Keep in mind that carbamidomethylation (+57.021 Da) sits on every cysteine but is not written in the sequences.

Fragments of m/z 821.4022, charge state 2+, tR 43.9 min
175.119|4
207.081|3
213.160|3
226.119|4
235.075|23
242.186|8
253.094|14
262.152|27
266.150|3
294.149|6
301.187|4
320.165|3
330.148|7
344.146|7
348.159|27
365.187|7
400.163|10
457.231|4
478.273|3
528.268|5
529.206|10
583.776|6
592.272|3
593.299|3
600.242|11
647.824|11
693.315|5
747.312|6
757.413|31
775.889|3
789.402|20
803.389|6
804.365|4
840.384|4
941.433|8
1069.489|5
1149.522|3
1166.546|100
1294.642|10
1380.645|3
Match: M(ox)SIKPQTFTGGTDSR - 99%
Chemical formula: C68H112N20O25S
Precursor error: +4.3 ppm
Intensity explained: 67%
Cleavages seen: 10 of 14
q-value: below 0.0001
Residues the ladder does not order: M1-S2, G10-D13
Fragment matches: 175.119 = y1, 262.152 = y2, 592.272 = y6, 693.315 = y7, 840.384 = y8, 941.433 = y9, 1069.489 = y10, 1166.546 = y11, 583.776 = y11(2+), 1294.642 = y12, 647.824 = y12(2+), 235.075 = b2, 348.159 = b3, 1380.645 = b13, 1149.522 = y11-17, 330.148 = b3-18, 207.081 = a2, 320.165 = a3, 789.402 = precursor-64(2+), 226.119 = PQ internal, 242.186 = IK internal

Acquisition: Sample: Bombyx mori. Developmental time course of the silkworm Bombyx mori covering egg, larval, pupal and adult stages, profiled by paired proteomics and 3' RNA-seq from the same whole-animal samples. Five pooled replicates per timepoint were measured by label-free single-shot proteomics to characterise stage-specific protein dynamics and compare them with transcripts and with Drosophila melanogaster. Sample conditions: material: whole animal; time: pupa, day 3 post-pupation; stage: pupa. The digest was prepared with trypsin. Mass spectrometer Orbitrap Exploris 480, fragmentation HCD.